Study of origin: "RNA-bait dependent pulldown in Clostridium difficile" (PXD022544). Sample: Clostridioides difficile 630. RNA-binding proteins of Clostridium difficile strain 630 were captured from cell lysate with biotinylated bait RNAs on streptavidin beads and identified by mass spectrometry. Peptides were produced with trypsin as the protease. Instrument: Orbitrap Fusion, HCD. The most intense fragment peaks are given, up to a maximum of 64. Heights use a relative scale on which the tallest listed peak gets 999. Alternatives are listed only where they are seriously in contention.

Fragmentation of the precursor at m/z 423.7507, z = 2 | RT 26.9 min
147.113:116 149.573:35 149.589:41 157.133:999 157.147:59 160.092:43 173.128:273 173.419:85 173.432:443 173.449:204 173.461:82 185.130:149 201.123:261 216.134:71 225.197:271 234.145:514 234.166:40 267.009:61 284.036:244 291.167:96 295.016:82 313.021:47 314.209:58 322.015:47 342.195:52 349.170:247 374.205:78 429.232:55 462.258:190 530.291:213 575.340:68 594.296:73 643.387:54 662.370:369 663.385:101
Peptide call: AISLLDSK
Match confidence: leaning
Lower-ranked matches: AISILDSK (doubtful)
Peaks accounted for, assuming the first: y1 at 147.113; y2 at 234.145; y3 at 349.170; y4 at 462.258; y5 at 575.340; y6 at 662.370; b2 at 185.130; y2-H2O at 216.134; a2 at 157.133; int IS-CO at 173.128; int IS at 201.123; int ISL at 314.209; int SLLD at 429.232